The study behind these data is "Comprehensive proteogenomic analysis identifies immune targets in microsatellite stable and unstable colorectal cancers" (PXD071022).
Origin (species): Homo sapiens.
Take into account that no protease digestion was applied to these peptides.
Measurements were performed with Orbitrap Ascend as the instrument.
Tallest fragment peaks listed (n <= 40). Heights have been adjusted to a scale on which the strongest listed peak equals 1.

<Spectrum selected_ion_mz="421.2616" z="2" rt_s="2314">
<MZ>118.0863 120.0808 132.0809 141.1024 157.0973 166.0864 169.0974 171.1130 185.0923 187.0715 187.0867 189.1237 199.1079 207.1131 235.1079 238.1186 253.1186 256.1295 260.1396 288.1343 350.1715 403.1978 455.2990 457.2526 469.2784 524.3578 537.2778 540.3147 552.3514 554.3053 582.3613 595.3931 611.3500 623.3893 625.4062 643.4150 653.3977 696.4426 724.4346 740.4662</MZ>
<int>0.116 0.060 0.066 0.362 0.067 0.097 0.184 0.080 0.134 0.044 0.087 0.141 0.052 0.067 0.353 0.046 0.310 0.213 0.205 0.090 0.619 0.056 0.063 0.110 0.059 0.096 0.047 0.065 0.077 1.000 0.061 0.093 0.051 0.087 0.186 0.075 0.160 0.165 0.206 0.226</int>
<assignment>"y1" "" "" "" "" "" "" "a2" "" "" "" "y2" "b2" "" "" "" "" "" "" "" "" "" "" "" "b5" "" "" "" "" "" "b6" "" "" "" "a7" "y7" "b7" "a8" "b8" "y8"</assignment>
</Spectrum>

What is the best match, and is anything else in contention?
TPAKAIAAV [0.99]

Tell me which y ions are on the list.
y1, y2, y7 and y8.

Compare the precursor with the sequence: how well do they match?
m/z calculated: 421.2607. Resulting error: +2.1 ppm.

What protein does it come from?
Dystonin (DST, Q03001), residues 4447 to 4455.

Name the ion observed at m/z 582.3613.
The ion at m/z 582.3613 is b6, corresponding to the first 6 residues (TPAKAI), charge 1+.